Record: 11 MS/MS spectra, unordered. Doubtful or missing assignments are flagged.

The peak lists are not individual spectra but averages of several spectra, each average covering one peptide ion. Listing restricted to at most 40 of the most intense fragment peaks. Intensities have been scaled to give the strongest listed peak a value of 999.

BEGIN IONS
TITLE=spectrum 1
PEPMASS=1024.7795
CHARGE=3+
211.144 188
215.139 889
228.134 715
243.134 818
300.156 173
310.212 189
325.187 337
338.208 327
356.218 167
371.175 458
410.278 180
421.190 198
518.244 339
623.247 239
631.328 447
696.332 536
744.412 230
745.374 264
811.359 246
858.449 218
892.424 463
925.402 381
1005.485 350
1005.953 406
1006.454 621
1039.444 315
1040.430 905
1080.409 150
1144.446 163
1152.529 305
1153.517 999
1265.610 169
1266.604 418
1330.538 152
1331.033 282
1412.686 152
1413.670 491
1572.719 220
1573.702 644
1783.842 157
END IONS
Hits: {"ELIADSVEYMVNAHC[Carbamidomethyl]ADAMVC[Methyl]ISNC[Carbamidomethyl]DK": "low"}
What each peak is: 215.139 a2; 243.134 b2; 338.208 b3-H2O; 356.218 b3; 623.247 y5; 1572.719 b14

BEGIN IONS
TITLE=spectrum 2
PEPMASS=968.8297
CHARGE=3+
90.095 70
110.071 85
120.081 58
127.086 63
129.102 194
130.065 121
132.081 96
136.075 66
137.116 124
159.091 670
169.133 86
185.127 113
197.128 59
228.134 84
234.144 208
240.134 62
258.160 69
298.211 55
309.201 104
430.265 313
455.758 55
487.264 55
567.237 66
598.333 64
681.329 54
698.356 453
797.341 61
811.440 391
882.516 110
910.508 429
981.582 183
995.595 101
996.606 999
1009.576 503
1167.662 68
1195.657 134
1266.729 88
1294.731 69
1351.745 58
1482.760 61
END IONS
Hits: {"RLQNADLVVWVGPEM[Oxidation]EAFM[Oxidation]QKPVSK": "high"}
Modifications: oxidation on M15 and oxidation on M19
Calculated monoisotopic mass: 2903.4674 Da
From protein: High-affinity zinc uptake system protein ZnuA (znuA, P39172)
What each peak is: 120.081 imm(F); 127.086 b2-NH3(2+); 129.102 y1-H2O; 159.091 imm(W); 169.133 int. PV-CO; 197.128 int. PV; 234.144 y2; 430.265 y4; 455.758 b8(2+); 598.333 b10(2+); 681.329 b6-NH3; 698.356 b6; 811.440 b7; 882.516 a8; 910.508 b8; 981.582 a9; 1009.576 b9; 1167.662 a10; 1195.657 b10; 1266.729 a11; 1294.731 b11; 1351.745 b12

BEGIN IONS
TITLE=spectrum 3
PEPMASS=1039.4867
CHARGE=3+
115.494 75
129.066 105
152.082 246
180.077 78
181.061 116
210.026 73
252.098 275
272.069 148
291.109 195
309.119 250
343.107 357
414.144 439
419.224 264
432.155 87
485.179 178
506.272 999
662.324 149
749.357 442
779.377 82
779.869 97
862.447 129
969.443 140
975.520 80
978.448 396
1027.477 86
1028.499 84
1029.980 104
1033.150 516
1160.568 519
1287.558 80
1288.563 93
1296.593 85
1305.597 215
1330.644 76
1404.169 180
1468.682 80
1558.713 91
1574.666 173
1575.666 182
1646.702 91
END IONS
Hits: {"[Carbamyl]-HEFNYQQAVERLPGEDPSQLNDPAYR": "high"}
Modifications: carbamylation on the N-terminus
Calculated monoisotopic mass: 3115.4384 Da
What each peak is: 506.272 y4; 779.869 b12(2+); 1027.477 b17(2+); 1028.499 y18(2+); 1160.568 y10; 1330.644 y23(2+); 1404.169 y24(2+); 1468.682 y25(2+); 1558.713 b12

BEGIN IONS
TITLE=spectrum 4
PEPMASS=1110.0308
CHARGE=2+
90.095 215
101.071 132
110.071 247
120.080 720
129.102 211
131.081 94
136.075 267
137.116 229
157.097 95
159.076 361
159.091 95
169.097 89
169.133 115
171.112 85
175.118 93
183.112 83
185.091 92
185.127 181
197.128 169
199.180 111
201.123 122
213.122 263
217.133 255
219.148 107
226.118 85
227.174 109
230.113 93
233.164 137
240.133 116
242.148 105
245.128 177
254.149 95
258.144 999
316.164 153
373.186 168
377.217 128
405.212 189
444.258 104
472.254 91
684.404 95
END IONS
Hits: {"SAVFIPFAGVTQ[Deamidated]TWDDYTAK[Deamidated]": "low"}
What each peak is: 120.080 imm(F); 131.081 a2; 136.075 imm(Y); 159.076 b2; 159.091 imm(W); 201.123 y2-H2O; 240.133 b3-H2O; 258.144 b3; 316.164 int. PFA; 373.186 int. PFAG; 377.217 a4; 405.212 b4; 472.254 int. PFAGV

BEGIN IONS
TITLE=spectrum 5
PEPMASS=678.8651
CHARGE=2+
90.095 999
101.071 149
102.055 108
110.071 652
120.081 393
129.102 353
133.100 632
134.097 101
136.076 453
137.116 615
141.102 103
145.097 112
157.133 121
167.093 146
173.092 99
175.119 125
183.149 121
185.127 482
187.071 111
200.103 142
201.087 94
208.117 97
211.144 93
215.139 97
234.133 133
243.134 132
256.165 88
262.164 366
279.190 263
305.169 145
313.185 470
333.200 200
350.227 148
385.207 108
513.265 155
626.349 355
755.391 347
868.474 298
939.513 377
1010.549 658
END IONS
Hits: {"ALAEIVDEARNR": "high"}
Modifications: none
Calculated monoisotopic mass: 1355.7157 Da
What each peak is: 102.055 imm(E); 157.133 a2; 175.119 y1; 185.127 b2; 256.165 b3; 385.207 b4

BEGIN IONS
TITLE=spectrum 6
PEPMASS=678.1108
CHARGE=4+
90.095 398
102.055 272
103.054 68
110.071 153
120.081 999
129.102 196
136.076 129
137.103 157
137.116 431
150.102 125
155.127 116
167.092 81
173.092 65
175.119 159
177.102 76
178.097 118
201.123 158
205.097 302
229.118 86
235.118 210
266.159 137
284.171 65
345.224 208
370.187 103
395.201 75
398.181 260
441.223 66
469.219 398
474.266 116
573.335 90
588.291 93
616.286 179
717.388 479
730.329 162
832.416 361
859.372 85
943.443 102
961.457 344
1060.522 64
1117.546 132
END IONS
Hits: {"ELPELTAEFIK[Label:13C(6)15N(2)]R[Label:13C(6)15N(4)]FGVEDGSVEGLR": "high"}
Modifications: a heavy SILAC label on K11 and a heavy SILAC label on R12
Calculated monoisotopic mass: 2708.4140 Da
From protein: Trigger factor (tig, P0A850)
What each peak is: 102.055 a1; 120.081 imm(F); 173.092 int. TA; 175.119 y1; 177.102 int. FG-CO; 201.123 int. VE-CO; 205.097 int. FG; 229.118 int. VE; 345.224 y3; 474.266 y4; 573.335 y5; 717.388 y7; 832.416 y8; 943.443 y9-H2O; 961.457 y9; 1060.522 y10; 1117.546 y11

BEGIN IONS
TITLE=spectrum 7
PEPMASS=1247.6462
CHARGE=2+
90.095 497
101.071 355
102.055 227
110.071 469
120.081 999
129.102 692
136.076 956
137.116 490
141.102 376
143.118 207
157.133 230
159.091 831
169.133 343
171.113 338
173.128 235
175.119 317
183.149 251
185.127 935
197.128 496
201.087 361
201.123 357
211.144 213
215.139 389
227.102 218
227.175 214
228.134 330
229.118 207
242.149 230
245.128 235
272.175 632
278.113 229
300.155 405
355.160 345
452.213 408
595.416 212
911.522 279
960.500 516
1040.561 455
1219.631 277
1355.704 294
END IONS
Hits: {"WIFGAPPAGEITVDEGATAAILER[Label:13C(6)15N(4)]": "low"}
What each peak is: 102.055 imm(E); 120.081 imm(F); 159.091 imm(W); 185.127 y1; 272.175 a2; 300.155 int. GEI; 355.160 int. PAGE; 452.213 int. PPAGE; 911.522 y9; 960.500 y19(2+); 1040.561 y10; 1355.704 y13

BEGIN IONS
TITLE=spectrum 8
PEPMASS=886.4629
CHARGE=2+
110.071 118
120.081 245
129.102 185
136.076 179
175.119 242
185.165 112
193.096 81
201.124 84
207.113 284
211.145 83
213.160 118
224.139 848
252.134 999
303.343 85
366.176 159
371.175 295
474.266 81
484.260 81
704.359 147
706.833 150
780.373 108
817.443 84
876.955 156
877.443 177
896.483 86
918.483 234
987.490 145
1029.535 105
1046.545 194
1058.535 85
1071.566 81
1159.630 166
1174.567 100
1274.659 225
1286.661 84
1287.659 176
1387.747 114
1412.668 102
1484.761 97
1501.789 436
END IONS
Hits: {"[Carbamyl]-NLNLDLQTLTEEAVR": "very high"}
Modifications: carbamylation on the N-terminus
Calculated monoisotopic mass: 1770.9112 Da
From protein: Glycine--tRNA ligase beta subunit (glyS, P00961)
What each peak is: 175.119 y1; 474.266 y4; 704.359 y6; 817.443 y7; 918.483 y8; 1029.535 y9-NH3; 1046.545 y9; 1159.630 y10; 1274.659 y11; 1387.747 y12; 1484.761 y13-NH3; 1501.789 y13

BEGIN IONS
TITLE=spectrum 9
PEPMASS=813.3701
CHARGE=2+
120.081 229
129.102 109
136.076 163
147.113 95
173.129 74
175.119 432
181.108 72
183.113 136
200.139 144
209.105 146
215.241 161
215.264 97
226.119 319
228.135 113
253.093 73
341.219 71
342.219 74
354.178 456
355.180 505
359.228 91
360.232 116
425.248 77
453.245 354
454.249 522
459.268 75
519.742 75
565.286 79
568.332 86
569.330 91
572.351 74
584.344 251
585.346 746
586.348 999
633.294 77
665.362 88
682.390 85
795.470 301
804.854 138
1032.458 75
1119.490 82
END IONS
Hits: {"VTASF[Deamidated]SGAADSTGYYK": "low"}
What each peak is: 120.081 imm(F); 129.102 y1-H2O; 136.076 imm(Y); 147.113 y1; 173.129 a2; 183.113 b2-H2O; 633.294 b7-H2O; 804.854 prec-NH3(2+); 1032.458 y10; 1119.490 y11

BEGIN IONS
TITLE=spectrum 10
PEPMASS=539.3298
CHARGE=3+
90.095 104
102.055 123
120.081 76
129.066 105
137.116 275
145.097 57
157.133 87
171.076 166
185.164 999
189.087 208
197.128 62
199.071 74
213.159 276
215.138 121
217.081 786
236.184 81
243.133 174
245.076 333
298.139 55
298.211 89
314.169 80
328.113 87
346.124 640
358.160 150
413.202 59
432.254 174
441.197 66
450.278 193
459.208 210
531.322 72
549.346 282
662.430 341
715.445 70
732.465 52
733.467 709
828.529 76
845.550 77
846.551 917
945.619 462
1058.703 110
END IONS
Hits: {"LVTDELVIALVK[Label:13C(6)15N(2)]ER[Label:13C(6)15N(4)]": "very high"}
Modifications: a heavy SILAC label on K12 and a heavy SILAC label on R14
Calculated monoisotopic mass: 1614.9675 Da
From protein: Adenylate kinase (adk, P69441)
What each peak is: 102.055 imm(E); 185.164 a2; 189.087 int. TD-CO; 199.071 int. TD-H2O; 213.159 b2; 215.138 int. EL-CO; 217.081 int. TD; 236.184 int. VK[Label:13C(6)15N(2)]; 243.133 int. EL; 245.076 int. DE; 298.211 int. IAL; 314.169 y2; 328.113 int. TDE-H2O; 346.124 int. TDE; 358.160 int. DEL; 450.278 y3; 459.208 int. TDEL; 549.346 y4; 662.430 y5; 733.467 y6; 846.551 y7; 945.619 y8; 1058.703 y9

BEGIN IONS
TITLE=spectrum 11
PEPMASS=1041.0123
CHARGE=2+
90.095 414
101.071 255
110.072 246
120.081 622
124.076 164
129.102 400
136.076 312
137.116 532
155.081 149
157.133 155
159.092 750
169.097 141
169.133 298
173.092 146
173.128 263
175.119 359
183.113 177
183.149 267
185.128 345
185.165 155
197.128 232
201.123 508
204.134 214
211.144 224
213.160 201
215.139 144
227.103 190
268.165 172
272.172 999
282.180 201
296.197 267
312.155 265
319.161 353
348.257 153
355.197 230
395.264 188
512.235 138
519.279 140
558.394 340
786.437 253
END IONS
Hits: {"ANWQSIDELQDIASDLPR[Label:13C(6)15N(4)]": "low", "ISGDYAYGWLRTETGVHR": "very low"}
Different peptides fit this precursor.
What each peak is under the best match: 101.071 imm(Q); 159.092 imm(W); 185.128 y1; 282.180 y2; 395.264 y3

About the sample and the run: Source organism: Escherichia coli. Acquired with HCD fragmentation.